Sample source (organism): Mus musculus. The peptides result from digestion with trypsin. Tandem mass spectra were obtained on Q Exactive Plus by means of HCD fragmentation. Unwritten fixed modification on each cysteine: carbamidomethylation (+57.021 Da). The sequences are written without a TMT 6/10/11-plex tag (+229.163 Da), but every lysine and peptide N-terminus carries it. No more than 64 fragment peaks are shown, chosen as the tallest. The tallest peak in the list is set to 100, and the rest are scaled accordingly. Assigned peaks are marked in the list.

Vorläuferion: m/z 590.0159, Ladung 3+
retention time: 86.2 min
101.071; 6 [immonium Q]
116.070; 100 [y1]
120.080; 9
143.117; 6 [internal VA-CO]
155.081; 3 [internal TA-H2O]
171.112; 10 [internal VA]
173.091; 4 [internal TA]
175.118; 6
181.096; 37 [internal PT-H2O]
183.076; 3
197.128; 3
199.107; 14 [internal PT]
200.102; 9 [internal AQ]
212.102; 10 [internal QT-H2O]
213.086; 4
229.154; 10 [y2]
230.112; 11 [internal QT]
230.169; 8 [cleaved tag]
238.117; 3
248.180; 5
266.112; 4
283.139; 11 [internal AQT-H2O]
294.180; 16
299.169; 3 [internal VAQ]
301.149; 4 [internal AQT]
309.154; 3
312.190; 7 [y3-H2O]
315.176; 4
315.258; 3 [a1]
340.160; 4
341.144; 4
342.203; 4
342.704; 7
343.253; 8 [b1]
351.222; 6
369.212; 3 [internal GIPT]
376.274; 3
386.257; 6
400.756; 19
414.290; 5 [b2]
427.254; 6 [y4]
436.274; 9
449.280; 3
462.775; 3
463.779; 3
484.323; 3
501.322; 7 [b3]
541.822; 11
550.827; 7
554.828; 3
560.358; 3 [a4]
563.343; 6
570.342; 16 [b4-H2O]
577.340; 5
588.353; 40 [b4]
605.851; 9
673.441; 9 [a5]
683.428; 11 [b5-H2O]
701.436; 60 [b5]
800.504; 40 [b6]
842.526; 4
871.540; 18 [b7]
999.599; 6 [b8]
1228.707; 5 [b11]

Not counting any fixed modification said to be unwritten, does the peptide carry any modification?
Modifications to report: none.

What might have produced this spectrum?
{"IASSIVAQTAGIPTLP": "99%"}

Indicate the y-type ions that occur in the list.
y1, y2 and y4.

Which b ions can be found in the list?
b1, b2, b3, b4, b5, b6, b7, b8 and b11.

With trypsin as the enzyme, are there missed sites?
No, none.

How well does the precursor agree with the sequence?
The calculated value is m/z 590.0188, and the resulting error is -4.9 ppm.